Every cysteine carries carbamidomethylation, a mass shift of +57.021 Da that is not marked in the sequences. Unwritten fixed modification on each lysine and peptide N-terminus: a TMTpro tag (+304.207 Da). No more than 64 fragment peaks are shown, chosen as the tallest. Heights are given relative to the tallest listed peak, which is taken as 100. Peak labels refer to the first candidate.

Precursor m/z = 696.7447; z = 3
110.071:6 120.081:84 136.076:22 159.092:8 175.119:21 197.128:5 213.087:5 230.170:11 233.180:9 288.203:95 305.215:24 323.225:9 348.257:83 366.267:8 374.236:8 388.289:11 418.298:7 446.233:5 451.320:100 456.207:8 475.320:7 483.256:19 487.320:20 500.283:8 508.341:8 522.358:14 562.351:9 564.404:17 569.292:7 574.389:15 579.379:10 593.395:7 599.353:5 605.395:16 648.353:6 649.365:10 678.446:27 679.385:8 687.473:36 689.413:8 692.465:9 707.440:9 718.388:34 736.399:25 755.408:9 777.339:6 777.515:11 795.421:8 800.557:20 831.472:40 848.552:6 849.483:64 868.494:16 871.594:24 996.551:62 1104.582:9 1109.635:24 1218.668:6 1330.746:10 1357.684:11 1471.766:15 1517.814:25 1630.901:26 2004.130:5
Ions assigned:
| m/z | ion |
|---|---|
| 451.320 | y1 +K |
| 564.404 | y2 +I |
| 678.446 | y3 +N |
| 777.515 | y4 +V |
| 848.552 | y5 +A |
| 649.365 | b3 +CAL |
| 736.399 | b4 +S |
| 849.483 | b5 +L |
| 996.551 | b6 +F |
| 1109.635 | b7 +L |
| 718.388 | b4-H2O |
| 831.472 | b5-H2O |
| 120.081 | imm F |
| 305.215 | cleaved tag |
Rank 1: CALSLFLMAVNIK (firm, 99%)
Modifications: only the fixed ones | Matched intensity: 42% | Bond coverage: 10 of 12 | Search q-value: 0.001 | Observed mass: 2087.212 Da

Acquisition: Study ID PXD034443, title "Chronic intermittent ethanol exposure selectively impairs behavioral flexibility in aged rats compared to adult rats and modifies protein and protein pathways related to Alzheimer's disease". The sample derives from Rattus norvegicus. The sample: material: hippocampus; time: aged (70 weeks old at start); tmt mix: ethanol gavage and water gavage rats; fraction: 13. The protease used was trypsin. Instrument: Q Exactive HF.